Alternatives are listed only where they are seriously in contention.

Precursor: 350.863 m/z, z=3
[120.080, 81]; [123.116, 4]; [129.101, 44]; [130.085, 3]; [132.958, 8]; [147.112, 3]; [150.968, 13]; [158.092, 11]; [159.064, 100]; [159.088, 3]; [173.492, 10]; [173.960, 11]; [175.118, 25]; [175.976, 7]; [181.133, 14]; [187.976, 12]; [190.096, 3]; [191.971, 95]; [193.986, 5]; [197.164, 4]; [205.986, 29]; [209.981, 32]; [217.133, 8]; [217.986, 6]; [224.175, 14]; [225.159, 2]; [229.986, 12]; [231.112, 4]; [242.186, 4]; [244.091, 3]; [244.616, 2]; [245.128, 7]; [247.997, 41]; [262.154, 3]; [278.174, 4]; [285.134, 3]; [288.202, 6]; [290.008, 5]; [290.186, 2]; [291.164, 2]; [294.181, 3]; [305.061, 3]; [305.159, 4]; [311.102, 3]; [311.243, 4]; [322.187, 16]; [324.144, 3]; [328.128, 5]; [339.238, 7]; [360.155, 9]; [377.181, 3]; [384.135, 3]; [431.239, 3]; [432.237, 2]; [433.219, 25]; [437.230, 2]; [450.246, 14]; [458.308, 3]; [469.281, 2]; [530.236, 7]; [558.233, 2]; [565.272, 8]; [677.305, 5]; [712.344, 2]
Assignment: KLPFDQFR, probability 0.99
Explained intensity: 30%; Backbone bonds with an ion: 6 of 7; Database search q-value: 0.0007
Explained peaks:
120.080	imm(F)
158.092	y1-NH3
175.118	y1
224.175	b2-H2O
225.159	b2-NH3
242.186	b2
305.159	y2-NH3
311.243	a3
322.187	y2
339.238	b3
360.155	int PFD
432.237	y3-H2O
433.219	y3-NH3
450.246	y3
469.281	b4-NH3
565.272	y4
712.344	y5

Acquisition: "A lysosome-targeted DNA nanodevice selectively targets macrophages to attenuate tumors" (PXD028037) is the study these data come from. The sample was prepared from Mus musculus. Digestion: trypsin. Instrument used: Orbitrap Fusion Lumos. Fragmentation used: HCD.